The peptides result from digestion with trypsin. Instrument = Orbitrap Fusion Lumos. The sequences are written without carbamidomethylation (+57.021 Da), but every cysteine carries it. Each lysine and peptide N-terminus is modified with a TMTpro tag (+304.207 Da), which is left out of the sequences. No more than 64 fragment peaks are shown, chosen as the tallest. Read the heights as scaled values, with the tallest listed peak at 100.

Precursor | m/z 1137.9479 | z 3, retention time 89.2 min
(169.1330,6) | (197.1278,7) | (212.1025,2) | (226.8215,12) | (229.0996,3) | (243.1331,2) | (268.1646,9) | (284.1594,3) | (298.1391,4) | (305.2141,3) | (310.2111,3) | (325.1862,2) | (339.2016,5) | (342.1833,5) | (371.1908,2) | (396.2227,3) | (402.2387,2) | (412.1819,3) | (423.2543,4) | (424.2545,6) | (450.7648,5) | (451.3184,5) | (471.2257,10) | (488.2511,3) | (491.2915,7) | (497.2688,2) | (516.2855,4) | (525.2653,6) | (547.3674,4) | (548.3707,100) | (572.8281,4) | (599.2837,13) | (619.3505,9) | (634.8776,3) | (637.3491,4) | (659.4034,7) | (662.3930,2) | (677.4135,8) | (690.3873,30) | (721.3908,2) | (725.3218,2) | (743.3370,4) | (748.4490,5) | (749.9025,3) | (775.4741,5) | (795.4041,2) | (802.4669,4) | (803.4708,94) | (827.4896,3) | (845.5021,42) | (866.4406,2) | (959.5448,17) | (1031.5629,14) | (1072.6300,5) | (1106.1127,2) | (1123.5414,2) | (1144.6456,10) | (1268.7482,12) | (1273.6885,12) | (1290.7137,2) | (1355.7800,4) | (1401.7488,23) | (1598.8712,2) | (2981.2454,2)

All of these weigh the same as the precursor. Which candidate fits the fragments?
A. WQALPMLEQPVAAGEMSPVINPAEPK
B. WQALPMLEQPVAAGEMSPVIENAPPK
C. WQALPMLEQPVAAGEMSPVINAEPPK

Answer: A
Matched b and y ions: 19 for A, 15 for B and 17 for C.

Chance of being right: 0.99
Fragment annotation:
548.3707,y2
803.4708,b4
845.5021,y5
690.3873,b3
1401.7488,b9
959.5448,y6
1031.5629,b6
599.2837,int(PMLEQ)
1273.6885,b8
1268.7482,y9
471.2257,int(PMLE)
1144.6456,b7
268.1646,int(PVA)
619.3505,b2
677.4135,y3
491.2915,b1
197.1278,int(PV)
659.4034,y3-H2O
424.2545,int(PVIN)
525.2653,int(PVAAGE)
169.1330,int(PV-CO)
451.3184,y1
748.4490,y4
339.2016,int(PVAA)
1072.6300,y7
342.1833,int(LPM)
775.4741,a4
1355.7800,y10
423.2543,y5++
298.1391,int(PAE)
284.1594,int(SPV)
634.8776,y9++
827.4896,y5-H2O
305.2141,whole tag
229.0996,int(PM)
396.2227,int(QPVA)
412.1819,int(NPAE)
310.2111,int(PVI)
662.3930,a3
371.1908,int(LEQ)
325.1862,int(QPV)
243.1331,int(LE)
212.1025,int(NP)